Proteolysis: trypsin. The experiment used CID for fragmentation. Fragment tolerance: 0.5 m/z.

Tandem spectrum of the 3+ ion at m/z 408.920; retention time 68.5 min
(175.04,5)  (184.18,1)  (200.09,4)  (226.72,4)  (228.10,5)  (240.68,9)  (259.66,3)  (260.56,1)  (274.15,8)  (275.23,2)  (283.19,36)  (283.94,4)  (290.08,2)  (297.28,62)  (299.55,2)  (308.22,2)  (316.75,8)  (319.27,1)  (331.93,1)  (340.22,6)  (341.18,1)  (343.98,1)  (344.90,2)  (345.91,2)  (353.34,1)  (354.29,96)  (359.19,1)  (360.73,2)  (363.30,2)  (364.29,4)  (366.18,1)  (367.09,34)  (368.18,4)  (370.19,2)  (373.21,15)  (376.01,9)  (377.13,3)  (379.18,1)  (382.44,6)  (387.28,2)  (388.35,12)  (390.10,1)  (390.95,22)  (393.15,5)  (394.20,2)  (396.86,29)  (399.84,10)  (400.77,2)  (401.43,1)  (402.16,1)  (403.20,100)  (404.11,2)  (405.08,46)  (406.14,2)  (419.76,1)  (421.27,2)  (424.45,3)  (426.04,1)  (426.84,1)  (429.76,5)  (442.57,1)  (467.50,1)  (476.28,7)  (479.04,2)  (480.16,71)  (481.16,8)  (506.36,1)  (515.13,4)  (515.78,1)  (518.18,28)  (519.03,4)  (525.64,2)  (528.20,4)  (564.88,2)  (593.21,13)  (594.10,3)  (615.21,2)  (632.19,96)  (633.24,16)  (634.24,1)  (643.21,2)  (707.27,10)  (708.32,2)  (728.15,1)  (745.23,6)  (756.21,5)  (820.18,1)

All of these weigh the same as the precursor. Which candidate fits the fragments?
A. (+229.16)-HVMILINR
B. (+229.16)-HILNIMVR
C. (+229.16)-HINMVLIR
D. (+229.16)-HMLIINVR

Option B: (+229.16)-HILNIMVR. Matched b and y ions: 8 for A, 21 for B, 13 for C and 10 for D.

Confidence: 0.99
Fragment ions: y1 = 175.04; y2 = 274.15; y3 = 405.08; y4 = 518.18; y4++ = 259.66; y5 = 632.19; y5++ = 316.75; y6 = 745.23; y6++ = 373.21; y7++ = 429.76; b1 = 367.09; b2 = 480.16; b2++ = 240.68; b3 = 593.21; b3++ = 297.28; b4 = 707.27; b4++ = 354.29; b6++ = 476.28; b7++ = 525.64; b1 iso1 = 368.18; y3 iso1 = 406.14; b2 iso1 = 481.16; y4 iso1 = 519.03; b3 iso1 = 594.10; y5 iso1 = 633.24; b4 iso1 = 708.32